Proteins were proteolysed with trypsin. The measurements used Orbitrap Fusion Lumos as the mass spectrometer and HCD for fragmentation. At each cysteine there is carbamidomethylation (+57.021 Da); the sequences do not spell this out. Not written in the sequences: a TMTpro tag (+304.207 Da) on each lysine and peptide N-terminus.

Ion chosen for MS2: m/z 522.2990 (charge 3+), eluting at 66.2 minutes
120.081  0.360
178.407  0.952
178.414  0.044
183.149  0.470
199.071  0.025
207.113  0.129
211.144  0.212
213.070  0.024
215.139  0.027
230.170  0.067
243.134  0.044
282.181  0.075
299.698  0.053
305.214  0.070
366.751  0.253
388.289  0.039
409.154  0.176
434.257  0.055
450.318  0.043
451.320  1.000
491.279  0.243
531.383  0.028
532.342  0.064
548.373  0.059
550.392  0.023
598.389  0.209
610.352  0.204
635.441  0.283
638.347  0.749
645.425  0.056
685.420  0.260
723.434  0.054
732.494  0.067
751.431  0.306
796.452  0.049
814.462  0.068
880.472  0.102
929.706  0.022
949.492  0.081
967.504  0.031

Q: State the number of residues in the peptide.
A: 8 amino acid residues.

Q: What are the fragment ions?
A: 451.320 (y1 +K) | 598.389 (y2 +F) | 299.698 (y2 2+) | 685.420 (y3 +S) | 814.462 (y4 +E) | 434.257 (b1 +E) | 491.279 (b2 +G) | 638.347 (b3 +F) | 751.431 (b4 +L) | 880.472 (b5 +E) | 967.504 (b6 +S) | 796.452 (y4-H2O) | 949.492 (b6-H2O) | 610.352 (a3) | 723.434 (a4) | 215.139 (internal LE-CO) | 243.134 (internal LE) | 120.081 (imm(F)) | 305.214 (intact tag)

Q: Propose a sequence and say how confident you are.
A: EGFLESFK [very strong, 99%]

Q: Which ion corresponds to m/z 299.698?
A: It is y2 2+ at m/z 299.698: the last 2 residues (FK), charge 2+.

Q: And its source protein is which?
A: Mitochondrial inner membrane protein OXA1L (OXA1L, Q15070), residues 359 to 366.

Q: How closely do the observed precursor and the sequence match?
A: With a calculated m/z of 522.3004, the error comes to -2.7 ppm.

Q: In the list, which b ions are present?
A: b1, b2, b3, b4, b5 and b6.